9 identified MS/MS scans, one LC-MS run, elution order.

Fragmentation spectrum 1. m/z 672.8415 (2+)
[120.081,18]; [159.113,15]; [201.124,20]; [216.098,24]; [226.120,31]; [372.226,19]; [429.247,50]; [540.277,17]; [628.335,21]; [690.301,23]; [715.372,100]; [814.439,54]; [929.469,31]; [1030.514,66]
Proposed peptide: VSGATDVSAQGPQK
Confidence: 0.99
Other candidates: -
Formula: C55H93N17O22
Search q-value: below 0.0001
Protein: RNA-polymerase II-associated protein 3-like C-terminal domain-containing protein (LOC101250936, A0A3Q7IEH3)
Fragment matches: 159.113 is a2; 216.098 is int. SGA; 226.120 is b3-H2O; 372.226 is y3; 429.247 is y4; 540.277 is y5-NH3; 628.335 is y6; 715.372 is y7; 814.439 is y8; 929.469 is y9; 1030.514 is y10

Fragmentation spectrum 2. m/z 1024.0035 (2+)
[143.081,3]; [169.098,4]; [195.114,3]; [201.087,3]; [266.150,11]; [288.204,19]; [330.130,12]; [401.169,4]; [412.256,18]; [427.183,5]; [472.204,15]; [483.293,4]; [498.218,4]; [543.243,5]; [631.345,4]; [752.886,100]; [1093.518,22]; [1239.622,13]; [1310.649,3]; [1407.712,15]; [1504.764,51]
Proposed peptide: AAEEAAPPAPTATAEGEAPPAK
Confidence: 0.90
Other candidates: -
Formula: C88H139N23O33
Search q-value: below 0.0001
Protein: Uncharacterized protein (LOC101266666, A0A3Q7I593)
Fragment matches: 143.081 is b2; 169.098 is int. AP; 195.114 is int. PP; 201.087 is int. AE; 266.150 is int. APP; 330.130 is int. AEE; 401.169 is b4; 412.256 is y4; 472.204 is b5; 483.293 is y5; 543.243 is b6; 752.886 is y16++; 1239.622 is y13; 1310.649 is y14; 1407.712 is y15; 1504.764 is y16

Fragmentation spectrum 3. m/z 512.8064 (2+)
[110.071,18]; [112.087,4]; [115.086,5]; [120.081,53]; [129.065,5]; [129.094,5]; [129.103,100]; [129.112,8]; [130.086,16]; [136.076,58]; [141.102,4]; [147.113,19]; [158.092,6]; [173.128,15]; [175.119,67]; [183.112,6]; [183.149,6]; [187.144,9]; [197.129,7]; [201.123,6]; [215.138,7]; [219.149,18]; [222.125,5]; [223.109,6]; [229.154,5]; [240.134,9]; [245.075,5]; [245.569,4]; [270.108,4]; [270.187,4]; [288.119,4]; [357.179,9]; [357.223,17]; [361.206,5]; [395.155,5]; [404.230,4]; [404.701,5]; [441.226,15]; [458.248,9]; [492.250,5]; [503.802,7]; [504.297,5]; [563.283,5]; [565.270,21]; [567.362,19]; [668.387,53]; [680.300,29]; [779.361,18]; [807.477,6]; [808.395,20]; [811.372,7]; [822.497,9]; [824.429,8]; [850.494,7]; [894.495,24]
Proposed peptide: ISRPLPWR
Confidence: 0.90
Other candidates: -
Formula: C48H77N15O10
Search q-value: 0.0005
Protein: Methylenetetrahydrofolate reductase (LOC101255258, A0A3Q7IQV2)
Fragment matches: 112.087 is immonium R-NH3; 129.112 is immonium R; 158.092 is y1-NH3; 173.128 is a2; 175.119 is y1; 183.112 is b2-H2O; 201.123 is b2; 357.223 is b3; 404.230 is y6-NH3++; 441.226 is y3-NH3; 458.248 is y3; 503.802 is precursor-H2O++; 504.297 is precursor-NH3++; 567.362 is b5; 668.387 is y5; 822.497 is a7; 850.494 is b7; 894.495 is y7-NH3

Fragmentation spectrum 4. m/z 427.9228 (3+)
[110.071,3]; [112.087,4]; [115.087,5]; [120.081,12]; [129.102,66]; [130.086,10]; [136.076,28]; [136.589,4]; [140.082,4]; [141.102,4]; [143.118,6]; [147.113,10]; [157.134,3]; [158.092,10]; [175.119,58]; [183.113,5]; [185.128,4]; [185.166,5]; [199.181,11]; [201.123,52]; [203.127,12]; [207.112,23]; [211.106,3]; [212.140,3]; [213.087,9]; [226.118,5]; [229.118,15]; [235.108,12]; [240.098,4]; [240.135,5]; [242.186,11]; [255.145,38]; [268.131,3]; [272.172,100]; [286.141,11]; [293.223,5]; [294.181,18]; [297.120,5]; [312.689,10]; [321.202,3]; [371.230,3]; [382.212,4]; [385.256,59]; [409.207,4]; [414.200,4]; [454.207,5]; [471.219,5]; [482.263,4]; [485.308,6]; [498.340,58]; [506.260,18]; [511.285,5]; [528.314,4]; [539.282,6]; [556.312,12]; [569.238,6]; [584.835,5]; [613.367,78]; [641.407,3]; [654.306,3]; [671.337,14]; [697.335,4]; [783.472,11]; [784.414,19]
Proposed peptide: IKEQGLDIIPR
Confidence: 0.99
Other candidates: -
Formula: C57H100N16O17
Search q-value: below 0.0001
Fragment matches: 112.087 is immonium R-NH3; 136.589 is y2++; 158.092 is y1-NH3; 175.119 is y1; 201.123 is int. LD-CO; 229.118 is int. LD; 242.186 is b2; 255.145 is y2-NH3; 272.172 is y2; 286.141 is int. GLD; 371.230 is b3; 385.256 is y3; 414.200 is int. QGLD; 482.263 is b4-NH3; 498.340 is y4; 528.314 is a5; 539.282 is b5-NH3; 556.312 is b5; 584.835 is y10++; 613.367 is y5; 783.472 is y7; 784.414 is b7

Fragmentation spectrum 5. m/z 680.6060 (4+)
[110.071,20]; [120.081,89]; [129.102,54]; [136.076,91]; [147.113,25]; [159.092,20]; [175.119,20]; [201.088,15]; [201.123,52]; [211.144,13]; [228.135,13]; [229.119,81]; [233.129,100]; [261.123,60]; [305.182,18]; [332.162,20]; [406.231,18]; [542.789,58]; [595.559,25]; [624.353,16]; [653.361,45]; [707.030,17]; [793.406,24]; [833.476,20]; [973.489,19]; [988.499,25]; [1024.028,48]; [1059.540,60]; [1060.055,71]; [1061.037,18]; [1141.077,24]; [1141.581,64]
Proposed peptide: IDIPYAASEDELRYHLGLTGVTTGK
Confidence: 0.90
Other candidates: -
Formula: C121H191N31O40
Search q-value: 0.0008
Fragment matches: 110.071 is immonium H; 129.102 is y1-H2O; 136.076 is immonium Y; 147.113 is y1; 201.123 is a2; 211.144 is int. IP; 229.119 is b2; 233.129 is int. PY-CO; 261.123 is int. PY; 305.182 is y3; 332.162 is int. PYA; 406.231 is y4; 793.406 is y22+++; 833.476 is y9; 1024.028 is y19++; 1059.540 is y20++; 1141.077 is y21++

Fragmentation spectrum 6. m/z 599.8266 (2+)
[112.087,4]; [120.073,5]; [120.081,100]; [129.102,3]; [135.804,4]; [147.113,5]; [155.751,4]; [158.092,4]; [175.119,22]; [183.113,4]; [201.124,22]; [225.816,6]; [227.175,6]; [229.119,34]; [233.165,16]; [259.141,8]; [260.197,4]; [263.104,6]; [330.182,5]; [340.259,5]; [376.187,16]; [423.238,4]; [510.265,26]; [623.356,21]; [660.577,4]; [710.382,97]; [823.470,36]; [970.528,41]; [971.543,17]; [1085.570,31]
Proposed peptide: IDFLSLSFTR
Confidence: 0.99
Other candidates: -
Formula: C56H87N13O16
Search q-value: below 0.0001
Protein: Pyruvate kinase (LOC101248036, A0A3Q7IT40)
Fragment matches: 112.087 is immonium R-NH3; 120.081 is immonium F; 158.092 is y1-NH3; 175.119 is y1; 201.124 is a2; 229.119 is b2; 259.141 is y2-NH3; 263.104 is int. DF; 376.187 is b3; 423.238 is y3; 510.265 is y4; 623.356 is y5; 710.382 is y6; 823.470 is y7; 970.528 is y8; 1085.570 is y9

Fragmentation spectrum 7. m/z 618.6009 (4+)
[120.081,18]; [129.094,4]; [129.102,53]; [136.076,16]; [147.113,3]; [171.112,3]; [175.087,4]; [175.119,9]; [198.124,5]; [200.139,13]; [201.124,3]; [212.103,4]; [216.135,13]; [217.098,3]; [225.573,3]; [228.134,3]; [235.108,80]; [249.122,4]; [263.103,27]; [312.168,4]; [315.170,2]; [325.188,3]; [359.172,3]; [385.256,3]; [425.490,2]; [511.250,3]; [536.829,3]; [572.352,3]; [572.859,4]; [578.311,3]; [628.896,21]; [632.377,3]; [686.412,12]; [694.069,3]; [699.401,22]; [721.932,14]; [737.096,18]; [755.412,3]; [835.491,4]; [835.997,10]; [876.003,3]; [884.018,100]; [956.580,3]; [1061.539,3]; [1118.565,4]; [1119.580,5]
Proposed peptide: DFLGGSKPNLADLAVYGVLRPIR
Confidence: 0.99
Other candidates: -
Formula: C113H183N31O31
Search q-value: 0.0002
Protein: Prostaglandin E synthase 2 (LOC101268179, A0A3Q7H3K3)
Fragment matches: 120.081 is immonium F; 136.076 is immonium Y; 171.112 is int. LG; 175.119 is y1; 198.124 is int. SK-H2O; 200.139 is int. NL-CO; 212.103 is int. PN; 216.135 is int. SK; 228.134 is int. NL; 235.108 is a2; 263.103 is b2; 325.188 is int. PNL; 385.256 is y3; 511.250 is int. PNLAD; 536.829 is y9++; 572.352 is y10++; 628.896 is y11++; 632.377 is y17+++; 686.412 is y12++; 699.401 is y20+++; 721.932 is y13++; 737.096 is y21+++; 835.491 is y15++; 884.018 is y16++; 956.580 is y8-NH3

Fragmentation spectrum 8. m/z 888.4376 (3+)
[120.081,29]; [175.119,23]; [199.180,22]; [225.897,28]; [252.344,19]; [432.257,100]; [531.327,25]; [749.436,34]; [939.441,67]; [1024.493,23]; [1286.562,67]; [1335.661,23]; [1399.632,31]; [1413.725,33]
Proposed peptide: ILPEGIGEVQEVIDM[Oxidation]C[Carbamidomethyl]DFAVGLSR
Confidence: 0.90
Other candidates: -
Formula: C115H187N29O39S2
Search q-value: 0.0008
Protein: aldehyde dehydrogenase (NAD(+)) (A0A3Q7GM08)
Fragment matches: 120.081 is immonium F; 175.119 is y1; 199.180 is a2; 432.257 is y4; 531.327 is y5; 749.436 is y7; 1024.493 is y9; 1286.562 is y11; 1399.632 is y12

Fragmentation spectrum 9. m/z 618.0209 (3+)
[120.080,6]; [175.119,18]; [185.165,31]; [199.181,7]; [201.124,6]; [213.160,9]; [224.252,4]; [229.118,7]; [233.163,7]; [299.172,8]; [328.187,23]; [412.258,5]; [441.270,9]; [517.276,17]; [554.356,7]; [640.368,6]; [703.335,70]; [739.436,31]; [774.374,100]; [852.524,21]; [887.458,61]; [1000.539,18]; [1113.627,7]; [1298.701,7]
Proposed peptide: IVDILGQLLIAGENVER
Confidence: 0.99
Other candidates: -
Formula: C82H142N22O26
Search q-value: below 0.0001
Protein: Apoptosis inhibitor 5 (LOC101263471, A0A3Q7IAL1)
Fragment matches: 175.119 is y1; 185.165 is a2; 201.124 is int. DI-CO; 213.160 is b2; 229.118 is int. DI; 299.172 is int. LGQ; 328.187 is b3; 412.258 is int. ILGQ; 441.270 is b4; 517.276 is y4; 554.356 is b5; 703.335 is y6; 739.436 is b7; 774.374 is y7; 852.524 is b8; 887.458 is y8; 1000.539 is y9; 1113.627 is y10; 1298.701 is y12

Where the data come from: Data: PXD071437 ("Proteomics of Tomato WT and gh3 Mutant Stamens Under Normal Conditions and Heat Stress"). Species: Solanum lycopersicum. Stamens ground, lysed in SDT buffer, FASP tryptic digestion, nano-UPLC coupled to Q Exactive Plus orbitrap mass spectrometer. Recorded for this sample: strain: Micro-Tom; material: stamens from 10 mm floral buds. Peptides were produced with trypsin as the protease.